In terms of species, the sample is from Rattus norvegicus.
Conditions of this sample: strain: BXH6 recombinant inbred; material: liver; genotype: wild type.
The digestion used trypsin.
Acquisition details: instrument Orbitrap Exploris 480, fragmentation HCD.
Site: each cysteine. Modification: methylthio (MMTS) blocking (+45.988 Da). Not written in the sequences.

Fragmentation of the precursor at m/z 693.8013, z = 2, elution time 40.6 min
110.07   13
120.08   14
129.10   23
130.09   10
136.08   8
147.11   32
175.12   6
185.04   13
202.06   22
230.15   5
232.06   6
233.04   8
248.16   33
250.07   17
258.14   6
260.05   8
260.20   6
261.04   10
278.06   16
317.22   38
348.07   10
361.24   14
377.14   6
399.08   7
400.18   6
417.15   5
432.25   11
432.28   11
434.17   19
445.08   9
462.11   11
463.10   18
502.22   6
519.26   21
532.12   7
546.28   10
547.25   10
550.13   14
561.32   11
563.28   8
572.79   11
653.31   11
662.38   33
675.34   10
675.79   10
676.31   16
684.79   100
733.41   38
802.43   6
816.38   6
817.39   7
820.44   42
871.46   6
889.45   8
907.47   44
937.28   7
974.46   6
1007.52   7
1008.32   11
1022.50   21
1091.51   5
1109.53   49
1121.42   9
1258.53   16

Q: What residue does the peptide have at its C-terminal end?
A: Lysine, symbol K.

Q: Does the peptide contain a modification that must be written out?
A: Modifications to report: none.

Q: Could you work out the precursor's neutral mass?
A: 1385.588 Da. Working: subtract the proton mass 1.00728 from the m/z, then multiply by 2.

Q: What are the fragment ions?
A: 129.10 y1-H2O, 130.09 y1-NH3, 147.11 y1, 230.15 y2-H2O, 248.16 y2, 250.07 a2, 260.05 b2-H2O, 261.04 b2-NH3, 278.06 b2, 348.07 b3-NH3, 361.24 y3, 432.28 y4, 462.11 b4-H2O, 463.10 b4-NH3, 550.13 b5-NH3, 561.32 y5, 662.38 y6, 684.79 precursor-H2O++, 733.41 y7, 802.43 y8-H2O, 820.44 y8, 907.47 y9, 1022.50 y10, 1091.51 y11-H2O, 1109.53 y11, 1121.42 b11-H2O, 1258.53 y12

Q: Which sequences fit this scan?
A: QCSDSSATEALTK, 0.99